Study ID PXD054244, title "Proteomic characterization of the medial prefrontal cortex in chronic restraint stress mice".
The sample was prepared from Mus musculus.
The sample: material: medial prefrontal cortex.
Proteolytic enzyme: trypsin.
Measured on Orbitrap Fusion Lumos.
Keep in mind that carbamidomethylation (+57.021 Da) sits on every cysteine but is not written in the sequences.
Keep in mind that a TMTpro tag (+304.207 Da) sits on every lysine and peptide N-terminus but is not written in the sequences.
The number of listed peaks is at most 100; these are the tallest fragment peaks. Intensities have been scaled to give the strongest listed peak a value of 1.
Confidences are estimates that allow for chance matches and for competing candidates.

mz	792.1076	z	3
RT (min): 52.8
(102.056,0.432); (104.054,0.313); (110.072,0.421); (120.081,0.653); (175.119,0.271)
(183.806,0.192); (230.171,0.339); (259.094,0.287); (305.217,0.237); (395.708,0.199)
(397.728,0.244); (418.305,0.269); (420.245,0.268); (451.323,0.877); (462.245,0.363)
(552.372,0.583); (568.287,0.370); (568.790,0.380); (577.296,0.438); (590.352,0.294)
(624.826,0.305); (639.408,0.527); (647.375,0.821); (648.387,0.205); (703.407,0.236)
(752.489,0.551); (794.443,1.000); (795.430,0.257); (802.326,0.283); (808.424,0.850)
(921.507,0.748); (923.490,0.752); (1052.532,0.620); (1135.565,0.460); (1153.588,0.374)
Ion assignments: 102.056 = immonium E, 120.081 = immonium F, 259.094 = int. EE, 305.217 = whole tag, 451.323 = y1+, 552.372 = y2+, 590.352 = b3+, 639.408 = y3+, 647.375 = b4+, 752.489 = y4+, 794.443 = b5+, 923.490 = b6+, 1052.532 = b7+, 1135.565 = b8-H2O+, 1153.588 = b8+
Matches:
#1 VGEGFEETLGEAVISTK [50%]
#2 VGEGFEETLGEAVLSTK [50%]
Neutral mass: 2373.301 Da